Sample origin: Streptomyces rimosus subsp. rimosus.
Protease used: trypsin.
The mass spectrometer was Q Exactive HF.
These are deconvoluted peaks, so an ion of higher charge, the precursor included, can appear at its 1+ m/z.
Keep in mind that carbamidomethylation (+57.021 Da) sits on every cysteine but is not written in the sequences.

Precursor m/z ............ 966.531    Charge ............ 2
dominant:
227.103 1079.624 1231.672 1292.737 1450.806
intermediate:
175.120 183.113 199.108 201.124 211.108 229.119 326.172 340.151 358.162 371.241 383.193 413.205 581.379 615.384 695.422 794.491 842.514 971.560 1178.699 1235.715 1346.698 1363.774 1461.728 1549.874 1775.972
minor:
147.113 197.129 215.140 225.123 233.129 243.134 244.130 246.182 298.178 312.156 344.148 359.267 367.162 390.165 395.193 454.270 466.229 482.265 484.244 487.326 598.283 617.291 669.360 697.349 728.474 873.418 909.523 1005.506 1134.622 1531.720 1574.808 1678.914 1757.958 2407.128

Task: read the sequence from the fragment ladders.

A neutral mass of 1931.047 Da follows from the precursor at m/z 966.531 with charge 2+.

Start at 19.018 (water plus a proton) and follow the y series from the C-terminus:
y1 175.120: +156.102 = R
y3 371.241: +196.121 = maybe P + V; order not shown
y5 581.379: +210.138 = maybe L/I + P; order not shown
y6 695.422: +114.043 = N
y7 794.491: +99.069 = V
y8 909.523: +115.032 = D
y10 1079.624: +170.101 = maybe A + V, or G + L/I; order not shown
y11 1178.699: +99.075 = V
y12 1235.715: +57.016 = G
y13 1292.737: +57.022 = G
y14 1363.774: +71.037 = A
y15 1450.806: +87.032 = S
y16 1549.874: +99.068 = V
y17 1678.914: +129.040 = E
y18 1775.972: +97.058 = P
Going from the last y ion to the whole peptide (MH+): 156.08 = maybe R, or G + V; order not shown

b series (read from the N-terminus; start 1.007, a proton):
b(n) 383.193: +382.186 = a gap, left open
b(n) 482.265: +99.072 = V
b(n) 697.349: +215.084 = maybe N + T, or Q + S; order not shown
b(n) 1757.958: +1060.609 = a gap, left open
MH+ - H2O - last b ion: 156.09 = R

The steps fix {156.08}PEVSAGGV{170.101}DVN{210.138}{196.121}R, where a mass stands for residues that they leave open.

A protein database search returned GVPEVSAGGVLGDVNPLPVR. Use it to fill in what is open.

156.08 = GV (calculated 156.090)
170.101 = LG (calculated 170.106)
210.138 = PL (calculated 210.137)
196.121 = PV (calculated 196.121)
Total: 1931.048 Da calculated, 1931.047 Da from the precursor.

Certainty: 99%
Matched peaks: 175.12 is y_1, 197.13 is internal-VP, 199.11 is internal-PE-CO, 201.12 is internal-EV-CO, 211.11 is internal-EV-H2O, 227.10 is internal-PE, 229.12 is internal-EV, 326.17 is internal-VPE, 371.24 is y_3, 383.19 is b_4, 413.21 is internal-PEVS, 454.27 is a_5, 482.27 is b_5, 484.24 is internal-PEVSA, 581.38 is y_5, 669.36 is a_8, 695.42 is y_6, 697.35 is b_8, 794.49 is y_7, 909.52 is y_8, 1079.62 is y_10, 1178.70 is y_11, 1235.72 is y_12, 1292.74 is y_13, 1363.77 is y_14, 1450.81 is y_15, 1549.87 is y_16, 1678.91 is y_17, 1757.96 is b_19, 1775.97 is y_18